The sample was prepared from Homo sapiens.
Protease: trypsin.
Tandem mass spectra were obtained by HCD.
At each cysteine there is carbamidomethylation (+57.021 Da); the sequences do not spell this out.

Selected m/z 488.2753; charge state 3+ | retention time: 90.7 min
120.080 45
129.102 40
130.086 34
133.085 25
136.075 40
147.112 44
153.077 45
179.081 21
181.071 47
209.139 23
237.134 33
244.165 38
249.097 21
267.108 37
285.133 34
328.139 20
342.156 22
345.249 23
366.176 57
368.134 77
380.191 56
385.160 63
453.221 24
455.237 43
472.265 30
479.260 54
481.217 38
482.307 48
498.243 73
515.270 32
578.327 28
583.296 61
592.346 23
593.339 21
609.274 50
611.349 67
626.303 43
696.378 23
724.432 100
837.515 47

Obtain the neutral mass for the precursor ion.
Multiplying (m/z − 1.00728) by 3 gives a neutral mass of 1461.804 Da.

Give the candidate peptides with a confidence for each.
(+43.01)-HFGLQILEHVVK - 99%

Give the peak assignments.
F immonium 120.080 | y1-H2O 129.102 | y1-NH3 130.086 | y1 147.112 | a1 153.077 | b1 181.071 | HV-CO internal 209.139 | HV internal 237.134 | EH-H2O internal 249.097 | EH internal 267.108 | b2 328.139 | y3 345.249 | EHV internal 366.176 | LEH internal 380.191 | b3 385.160 | LEHV internal 479.260 | y4 482.307 | b4 498.243 | y5-H2O 593.339 | b5-NH3 609.274 | y5 611.349 | b5 626.303 | y6 724.432 | y7 837.515

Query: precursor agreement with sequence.
theoretical_mz=488.2770; error=-3.5 ppm.

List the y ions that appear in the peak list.
y1, y3, y4, y5, y6 and y7.

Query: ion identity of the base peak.
The signal at m/z 724.432 corresponds to y6, namely the last 6 residues (LEHVVK), charge 1+.